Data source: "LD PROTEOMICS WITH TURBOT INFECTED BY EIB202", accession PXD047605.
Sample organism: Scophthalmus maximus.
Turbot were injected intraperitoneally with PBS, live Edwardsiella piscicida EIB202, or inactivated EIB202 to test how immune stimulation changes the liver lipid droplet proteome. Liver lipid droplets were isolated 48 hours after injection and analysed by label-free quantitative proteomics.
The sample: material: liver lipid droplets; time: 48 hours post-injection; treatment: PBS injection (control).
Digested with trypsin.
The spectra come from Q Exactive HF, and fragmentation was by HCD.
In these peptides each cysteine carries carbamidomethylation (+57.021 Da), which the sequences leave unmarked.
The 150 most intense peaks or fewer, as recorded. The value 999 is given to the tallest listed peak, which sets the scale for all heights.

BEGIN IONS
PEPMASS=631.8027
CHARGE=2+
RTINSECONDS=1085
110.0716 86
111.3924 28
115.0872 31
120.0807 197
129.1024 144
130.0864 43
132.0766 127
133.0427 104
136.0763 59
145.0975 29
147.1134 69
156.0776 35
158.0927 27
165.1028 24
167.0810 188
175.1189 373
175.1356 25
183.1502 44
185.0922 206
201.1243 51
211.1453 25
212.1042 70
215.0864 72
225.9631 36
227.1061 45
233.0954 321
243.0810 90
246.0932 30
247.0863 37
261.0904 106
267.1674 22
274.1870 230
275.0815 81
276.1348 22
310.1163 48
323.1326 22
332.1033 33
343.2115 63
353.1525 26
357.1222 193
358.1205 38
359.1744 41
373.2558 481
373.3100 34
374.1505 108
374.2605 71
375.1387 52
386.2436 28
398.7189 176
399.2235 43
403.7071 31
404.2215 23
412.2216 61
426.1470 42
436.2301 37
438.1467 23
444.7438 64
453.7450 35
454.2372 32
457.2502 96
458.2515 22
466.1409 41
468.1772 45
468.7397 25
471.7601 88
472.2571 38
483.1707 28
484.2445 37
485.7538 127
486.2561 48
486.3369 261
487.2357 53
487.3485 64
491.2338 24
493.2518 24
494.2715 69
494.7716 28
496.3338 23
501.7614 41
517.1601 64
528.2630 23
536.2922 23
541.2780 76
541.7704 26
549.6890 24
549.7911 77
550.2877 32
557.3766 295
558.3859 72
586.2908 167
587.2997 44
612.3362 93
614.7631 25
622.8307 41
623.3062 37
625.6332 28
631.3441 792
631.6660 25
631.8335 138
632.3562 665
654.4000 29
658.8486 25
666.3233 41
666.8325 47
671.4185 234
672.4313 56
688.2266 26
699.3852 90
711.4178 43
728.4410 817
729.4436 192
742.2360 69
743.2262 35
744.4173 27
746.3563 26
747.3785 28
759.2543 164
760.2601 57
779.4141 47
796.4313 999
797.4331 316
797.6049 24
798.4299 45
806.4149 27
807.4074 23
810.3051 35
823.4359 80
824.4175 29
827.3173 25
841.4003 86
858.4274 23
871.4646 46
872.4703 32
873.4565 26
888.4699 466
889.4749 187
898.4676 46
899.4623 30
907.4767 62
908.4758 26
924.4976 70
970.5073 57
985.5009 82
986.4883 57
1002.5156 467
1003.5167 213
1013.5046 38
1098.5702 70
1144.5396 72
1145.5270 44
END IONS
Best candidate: EMNCGNAIVVR 99%
Mods: only the fixed ones; Monoisotopic mass: 1261.5907 Da; Precursor error: +0.1 ppm; Share of listed intensity explained: 39%; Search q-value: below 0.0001
Fragment ions: 728.4410 is y7, 373.2558 is y3, 1002.5156 is y9, 888.4699 is y8, 175.1189 is y1, 233.0954 is a2, 557.3766 is y5, 486.3369 is y4, 671.4185 is y6, 274.1870 is y2, 1003.5167 is y9+i, 357.1222 is b3-H2O, 729.4436 is y7+i, 889.4749 is y8+i, 759.2543 is b7-H2O, 261.0904 is b2, 133.0427 is immonium C(cam), 243.0810 is b2-H2O, 275.0815 is int NC, 374.2605 is y3+i, 444.7438 is y8²⁺, 760.2601 is b7-H2O+i, 711.4178 is y7-NH3, 501.7614 is y9²⁺, 436.2301 is y8-NH3²⁺, 247.0863 is int NC-CO, 332.1033 is int NCG, 158.0927 is y1-NH3, 493.2518 is y9-NH3²⁺
Likely interfering peptide: KKEPEPNFQPLENPAR, charge 3, m/z 632.00; its peaks: 343.2115 is y3, 457.2502 is y4, 586.2908 is y5, 612.3362 is b5, 796.4313 is y7, 823.4359 is b7